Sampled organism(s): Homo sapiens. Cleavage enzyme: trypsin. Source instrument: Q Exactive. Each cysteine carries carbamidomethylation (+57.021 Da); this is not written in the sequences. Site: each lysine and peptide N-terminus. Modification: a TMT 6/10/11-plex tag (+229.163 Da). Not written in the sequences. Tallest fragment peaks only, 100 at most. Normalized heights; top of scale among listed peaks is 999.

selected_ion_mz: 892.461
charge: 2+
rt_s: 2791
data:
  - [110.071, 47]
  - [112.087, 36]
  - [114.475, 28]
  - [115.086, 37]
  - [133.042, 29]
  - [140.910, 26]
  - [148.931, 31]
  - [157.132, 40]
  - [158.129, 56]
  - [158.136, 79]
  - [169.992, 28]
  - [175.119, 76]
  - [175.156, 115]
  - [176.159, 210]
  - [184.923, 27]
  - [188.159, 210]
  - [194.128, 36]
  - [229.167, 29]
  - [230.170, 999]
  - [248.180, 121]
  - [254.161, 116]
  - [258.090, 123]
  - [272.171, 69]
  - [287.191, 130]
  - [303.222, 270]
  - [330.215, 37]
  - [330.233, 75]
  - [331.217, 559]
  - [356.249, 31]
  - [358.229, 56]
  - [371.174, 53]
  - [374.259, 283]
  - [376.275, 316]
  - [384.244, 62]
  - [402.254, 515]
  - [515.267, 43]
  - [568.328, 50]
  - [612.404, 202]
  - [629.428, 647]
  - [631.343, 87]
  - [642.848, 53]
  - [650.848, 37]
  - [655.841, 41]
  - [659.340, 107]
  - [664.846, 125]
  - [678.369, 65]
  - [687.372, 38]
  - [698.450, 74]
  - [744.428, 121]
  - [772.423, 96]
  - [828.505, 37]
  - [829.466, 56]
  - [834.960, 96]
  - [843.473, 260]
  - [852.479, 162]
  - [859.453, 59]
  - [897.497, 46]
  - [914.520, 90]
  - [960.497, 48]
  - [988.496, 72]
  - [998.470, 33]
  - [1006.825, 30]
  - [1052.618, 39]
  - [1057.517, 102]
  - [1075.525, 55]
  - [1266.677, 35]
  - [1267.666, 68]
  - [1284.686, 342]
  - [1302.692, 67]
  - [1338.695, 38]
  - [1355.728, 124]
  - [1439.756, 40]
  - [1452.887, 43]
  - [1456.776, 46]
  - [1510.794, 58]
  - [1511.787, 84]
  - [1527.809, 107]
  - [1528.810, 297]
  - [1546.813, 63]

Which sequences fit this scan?
TAPCISES(ph)PRK
Probability: 99%

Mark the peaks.
376.275 = y1 | 629.428 = y3 | 331.217 = b1 | 402.254 = b2 | 659.340 = b4 | 772.423 = b5 | 859.453 = b6 | 988.496 = b7 | 612.404 = y3-NH3 | 698.450 = y4-H3PO4 | 914.520 = y6-H3PO4 | 1284.686 = y9-H3PO4 | 642.848 = y9-H3PO4^2 | 1355.728 = y10-H3PO4 | 678.369 = y10-H3PO4^2 | 384.244 = b2-H2O | 1057.517 = b8-H3PO4 | 655.841 = b10-H3PO4^2 | 303.222 = a1 | 374.259 = a2 | 631.343 = a4 | 744.428 = a5 | 960.497 = a7 | 843.473 = precursor-H3PO4^2 | 254.161 = internal PR | 258.090 = internal PC | 371.174 = internal PCI | 112.087 = Imm-R-NH3 | 133.042 = Imm-C(cam) | 230.170 = intact tag

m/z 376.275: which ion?
Peak m/z 376.275 -> y1: the last residue (K), charge 1+.

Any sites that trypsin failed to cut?
The number of missed sites is 1: after R10.